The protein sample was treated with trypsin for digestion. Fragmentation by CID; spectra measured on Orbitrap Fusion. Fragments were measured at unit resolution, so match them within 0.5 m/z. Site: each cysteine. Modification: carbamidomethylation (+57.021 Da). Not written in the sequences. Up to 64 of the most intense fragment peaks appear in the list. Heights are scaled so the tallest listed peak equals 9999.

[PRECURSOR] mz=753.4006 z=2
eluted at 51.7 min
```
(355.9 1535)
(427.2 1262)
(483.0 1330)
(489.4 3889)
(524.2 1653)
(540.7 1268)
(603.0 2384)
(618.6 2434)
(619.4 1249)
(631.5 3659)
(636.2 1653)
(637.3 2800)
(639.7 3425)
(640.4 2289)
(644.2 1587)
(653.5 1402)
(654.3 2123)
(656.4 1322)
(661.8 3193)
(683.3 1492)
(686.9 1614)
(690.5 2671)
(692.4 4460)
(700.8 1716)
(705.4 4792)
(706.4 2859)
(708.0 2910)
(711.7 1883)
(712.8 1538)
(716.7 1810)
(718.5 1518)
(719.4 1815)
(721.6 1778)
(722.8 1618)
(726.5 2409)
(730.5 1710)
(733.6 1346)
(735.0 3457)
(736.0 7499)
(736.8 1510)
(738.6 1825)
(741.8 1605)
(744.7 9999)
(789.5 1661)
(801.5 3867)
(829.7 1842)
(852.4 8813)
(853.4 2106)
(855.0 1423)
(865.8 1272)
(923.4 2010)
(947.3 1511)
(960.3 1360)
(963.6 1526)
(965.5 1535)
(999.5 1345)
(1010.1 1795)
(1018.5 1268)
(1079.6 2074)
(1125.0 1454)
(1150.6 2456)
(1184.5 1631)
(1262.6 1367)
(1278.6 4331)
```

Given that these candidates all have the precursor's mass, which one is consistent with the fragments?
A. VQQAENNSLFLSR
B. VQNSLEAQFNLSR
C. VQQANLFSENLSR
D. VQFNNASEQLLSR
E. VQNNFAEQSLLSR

Which one? C, VQQANLFSENLSR. The b and y ions that match come to 8 for A, 5 for B, 15 for C, 5 for D and 4 for E.

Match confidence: near certain
Interpreted peaks: 744.7 precursor-H2O++, 852.4 y7, 705.4 y6, 1278.6 y11, 489.4 y4, 801.5 b7, 639.7 y11++, 706.4 y6 isotope, 637.3 b6-NH3, 1150.6 y10, 654.3 b6, 853.4 y7 isotope, 1079.6 y9, 524.2 b5-NH3, 965.5 y8, 999.5 b9-H2O, 427.2 b4 or y7++